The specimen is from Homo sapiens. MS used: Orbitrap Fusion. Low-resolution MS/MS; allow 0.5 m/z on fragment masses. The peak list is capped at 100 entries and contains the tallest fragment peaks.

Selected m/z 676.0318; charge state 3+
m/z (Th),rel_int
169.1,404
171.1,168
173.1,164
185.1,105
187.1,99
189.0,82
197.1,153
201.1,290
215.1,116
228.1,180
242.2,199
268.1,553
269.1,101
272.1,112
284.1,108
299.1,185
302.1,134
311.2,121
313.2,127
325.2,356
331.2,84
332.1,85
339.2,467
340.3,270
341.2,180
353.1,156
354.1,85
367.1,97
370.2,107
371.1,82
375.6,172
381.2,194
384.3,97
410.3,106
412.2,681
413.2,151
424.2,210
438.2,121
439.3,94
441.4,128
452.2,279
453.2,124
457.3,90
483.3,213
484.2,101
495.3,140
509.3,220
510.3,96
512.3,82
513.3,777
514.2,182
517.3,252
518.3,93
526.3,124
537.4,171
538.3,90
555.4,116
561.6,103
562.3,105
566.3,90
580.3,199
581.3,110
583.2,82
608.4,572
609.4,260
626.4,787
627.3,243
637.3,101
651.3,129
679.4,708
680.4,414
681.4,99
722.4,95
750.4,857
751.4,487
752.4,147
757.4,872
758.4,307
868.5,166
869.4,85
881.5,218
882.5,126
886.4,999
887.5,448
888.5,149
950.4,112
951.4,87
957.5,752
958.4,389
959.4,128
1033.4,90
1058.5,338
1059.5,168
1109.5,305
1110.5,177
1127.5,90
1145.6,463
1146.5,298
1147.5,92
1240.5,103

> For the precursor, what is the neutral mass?
2025.074 Da, obtained as 3 × (m/z − 1.00728).

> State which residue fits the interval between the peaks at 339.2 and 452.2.
gap=113.0; residue=leucine or isoleucine (L/I); residue mass=113.1

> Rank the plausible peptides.
APVAIGVAAMSTAEMLTSGLK(+8)
Confidence in the match: 99%

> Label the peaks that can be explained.
ion	m/z
y8	886.4
y7	757.4
b9	750.4
y6	626.4
y5	513.3
y9	957.5
b8	679.4
y4	412.2
b7	608.4
y2 or b3	268.1
b9 13C	751.4
b4	339.2
y11	1145.6
y8 13C	887.5
b8 13C	680.4
b2	169.1
y9 13C	958.4
y3	325.2
y10	1058.5
y7 13C	758.4
y11 13C	1146.5
b5	452.2
y6 13C	627.3
b6	509.3
b10	881.5
a5	424.2
a7	580.3
y5 13C	514.2
y10 13C	1059.5
y8-H2O	868.5
y4 13C	413.2
y5-H2O	495.3
a8	651.3
b10++	441.4
b10 13C	882.5
a4	311.2
b6 13C	510.3
a9	722.4